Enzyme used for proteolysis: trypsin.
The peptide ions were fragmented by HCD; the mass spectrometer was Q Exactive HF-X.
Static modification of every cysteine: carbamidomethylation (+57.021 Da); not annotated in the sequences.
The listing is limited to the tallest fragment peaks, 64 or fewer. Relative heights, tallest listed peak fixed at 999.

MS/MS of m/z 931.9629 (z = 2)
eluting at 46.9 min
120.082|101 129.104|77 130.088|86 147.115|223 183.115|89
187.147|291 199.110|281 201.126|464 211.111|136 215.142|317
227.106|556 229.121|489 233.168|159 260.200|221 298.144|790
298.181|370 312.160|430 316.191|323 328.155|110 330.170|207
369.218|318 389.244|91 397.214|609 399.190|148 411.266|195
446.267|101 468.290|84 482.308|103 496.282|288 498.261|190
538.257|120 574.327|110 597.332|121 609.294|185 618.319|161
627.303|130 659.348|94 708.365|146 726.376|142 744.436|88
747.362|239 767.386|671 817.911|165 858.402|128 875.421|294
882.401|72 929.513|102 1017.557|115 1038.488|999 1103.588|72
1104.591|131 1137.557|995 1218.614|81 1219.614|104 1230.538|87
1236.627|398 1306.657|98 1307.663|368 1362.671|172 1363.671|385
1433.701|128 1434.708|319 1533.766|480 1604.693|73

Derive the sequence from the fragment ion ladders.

The precursor ion at m/z 931.9629 carries charge 2+, so its neutral mass is 1861.911 Da.

y series, read from the C-terminus, beginning at water plus a proton (19.018):
y1 147.115: +128.097 = K
y2 260.200: +113.085 = L/I
y3 389.244: +129.044 = E
y5 618.319: +229.075 = a mass that would fit D + N
y6 747.362: +129.043 = E
y7 875.421: +128.059 = Q
y8 1038.488: +163.067 = Y
y9 1137.557: +99.069 = V
y10 1236.627: +99.070 = V
y11 1307.663: +71.036 = A
y13 1533.766: +226.103 = a mass that would fit E + P
Delta mass, final y ion to intact peptide (MH+): 329.15 = unidentified residues

b series, read from the N-terminus, starting from a proton (1.007):
b2 229.121: +228.114 = a mass that would fit D + L/I, or E + V
b3 330.170: +101.049 = T
b ion 627.303: +297.133 = unidentified residues
b ion 726.376: +99.073 = V

Putting the steps together: {228.114}T{226.103}AVVYQE{229.075}ELK. This is not a full sequence. L is written for L/I.

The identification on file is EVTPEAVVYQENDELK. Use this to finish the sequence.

228.114 = EV (calculated 228.111)
226.103 = PE (calculated 226.095)
229.075 = ND (calculated 229.070)
Whole peptide: calculated 1861.895 Da, measured 1861.911.

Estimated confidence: 90%
Peaks accounted for:
  1038.49 y8
  1137.56 y9
  298.14 internal PEA
  767.39 y13++
  397.21 internal PEAV
  227.11 internal PE
  229.12 b2
  1533.77 y13
  201.13 a2
  312.16 b3-H2O
  1236.63 y10
  298.18 internal VTP
  1307.66 y11
  875.42 y7
  496.28 internal PEAVV
  199.11 internal TP
  747.36 y6
  147.12 y1
  260.20 y2
  330.17 b3
  609.29 b6-H2O
  817.91 y14++
  618.32 y5
  399.19 internal TPEA
  708.37 b7-H2O
  726.38 b7
  211.11 b2-H2O
  627.30 b6
  858.40 y7-NH3
  538.26 b5-H2O
  328.16 internal TPE
  1219.61 y10-H2O isotope
  659.35 internal PEAVVY
  389.24 y3
  130.09 y1-NH3
  1218.61 y10-H2O
  129.10 y1-H2O
Likely co-fragmented peptide: TLTIAGSDSSGGAGIQADLK, charge 2, m/z 931.49; its peaks: b2 215.14, b3 316.19, y4 446.27, y5 574.33, y7 744.44, y10 929.51, y12 1103.59, y15 1362.67, y16 1433.70